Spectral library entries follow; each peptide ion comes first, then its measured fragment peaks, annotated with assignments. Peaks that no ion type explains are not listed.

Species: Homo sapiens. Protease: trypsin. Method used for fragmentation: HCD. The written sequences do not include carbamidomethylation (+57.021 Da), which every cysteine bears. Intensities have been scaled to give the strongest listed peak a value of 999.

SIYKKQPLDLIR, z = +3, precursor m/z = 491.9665
136.076 146 Imm-Y
173.129 999 a2
175.120 172 y1
183.150 45 int(PL-CO)
201.124 182 b2
211.144 24 int(PL)
288.205 29 y2
292.166 180 int(YK)
363.731 92 y6++
401.290 217 y3
420.261 45 int(YKK)
425.260 107 y10+++
516.316 386 y4
548.321 103 int(YKKQ)
555.853 75 y9++
556.357 93 y9++ 13C
628.874 39 y10-NH3++
629.399 135 y5
637.389 279 y10++
726.452 621 y6
748.443 28 b6
836.504 25 y7-H2O
837.492 103 y7-NH3
854.514 143 y7
Confidence: firm, 99%